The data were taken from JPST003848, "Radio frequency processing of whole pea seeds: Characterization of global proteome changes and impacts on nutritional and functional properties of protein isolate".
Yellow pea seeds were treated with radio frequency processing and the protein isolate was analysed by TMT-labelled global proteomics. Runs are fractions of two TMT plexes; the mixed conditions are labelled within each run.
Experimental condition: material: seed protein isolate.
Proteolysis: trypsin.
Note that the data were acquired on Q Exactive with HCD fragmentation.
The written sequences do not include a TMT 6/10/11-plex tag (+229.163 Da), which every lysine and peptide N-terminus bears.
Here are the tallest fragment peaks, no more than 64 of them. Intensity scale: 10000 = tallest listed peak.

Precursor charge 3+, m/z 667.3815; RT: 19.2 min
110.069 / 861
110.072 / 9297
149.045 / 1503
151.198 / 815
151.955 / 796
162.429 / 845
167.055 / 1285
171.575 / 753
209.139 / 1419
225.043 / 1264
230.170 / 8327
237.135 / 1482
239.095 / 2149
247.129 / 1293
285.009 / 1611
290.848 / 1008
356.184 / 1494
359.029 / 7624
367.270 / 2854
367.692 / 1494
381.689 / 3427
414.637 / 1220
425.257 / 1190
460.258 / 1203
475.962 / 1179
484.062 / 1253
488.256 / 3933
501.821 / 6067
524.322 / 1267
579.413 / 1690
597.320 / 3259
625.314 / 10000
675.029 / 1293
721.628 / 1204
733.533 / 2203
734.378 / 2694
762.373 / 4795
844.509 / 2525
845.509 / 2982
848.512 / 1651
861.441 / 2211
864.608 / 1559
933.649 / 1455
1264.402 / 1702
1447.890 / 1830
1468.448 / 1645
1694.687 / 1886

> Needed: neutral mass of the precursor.
1999.123 Da, the result of (m/z minus 1.00728) times 3.

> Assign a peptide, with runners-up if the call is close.
EEHHVHPGDKK
ID confidence: 0.99

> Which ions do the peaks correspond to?
110.072	immonium H
209.139	internal HV-CO
230.170	cleaved tag
237.135	internal HV
367.270	y2^2
381.689	b4^2
460.258	a2
488.256	b2
501.821	y5^2
597.320	a3
625.314	b3
733.533	y2
734.378	a4
762.373	b4
861.441	b5

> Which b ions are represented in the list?
b2, b3, b4 and b5.

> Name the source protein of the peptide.
Dehydrin 2 (Dhn2, O04117, Pisum sativum), residues 190 to 200.

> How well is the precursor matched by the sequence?
With a calculated m/z of 667.3809, the error comes to +0.9 ppm.

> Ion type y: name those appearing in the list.
y2 and y5.